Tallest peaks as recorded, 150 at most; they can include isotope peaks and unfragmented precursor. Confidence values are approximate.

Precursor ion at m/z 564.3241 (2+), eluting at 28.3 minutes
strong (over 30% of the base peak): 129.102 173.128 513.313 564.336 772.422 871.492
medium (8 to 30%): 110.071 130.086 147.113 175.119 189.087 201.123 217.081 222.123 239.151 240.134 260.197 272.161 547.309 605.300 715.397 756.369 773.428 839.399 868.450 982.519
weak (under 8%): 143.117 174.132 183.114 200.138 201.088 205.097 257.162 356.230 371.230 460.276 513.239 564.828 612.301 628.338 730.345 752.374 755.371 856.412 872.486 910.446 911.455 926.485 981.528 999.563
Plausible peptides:
* KQVGPASAEIK	0.99
Molecular formula: C49H86N14O16
Backbone bonds with an ion: 7 of 10
Protein: Protein disulfide-isomerase (A0A3Q7HIP9)
Protein positions: 968-978
Peak assignments: [(147.113, "y1"), (260.197, "y2"), (460.276, "y4"), (547.309, "y5"), (715.397, "y7"), (772.422, "y8"), (871.492, "y9"), (257.162, "b2"), (356.230, "b3"), (868.450, "b9"), (981.528, "b10"), (129.102, "y1-H2O"), (130.086, "y1-NH3"), (371.230, "y3-H2O"), (982.519, "y10-NH3"), (239.151, "b2-H2O"), (240.134, "b2-NH3"), (201.088, "AE internal"), (773.428, "y8 isotope")]

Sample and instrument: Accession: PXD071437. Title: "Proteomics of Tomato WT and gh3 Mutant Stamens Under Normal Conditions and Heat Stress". The sample was taken from Solanum lycopersicum. Sample conditions: strain: Micro-Tom; material: stamens from 10 mm floral buds. The protease here was trypsin. The experiment used Q Exactive as its mass spectrometer.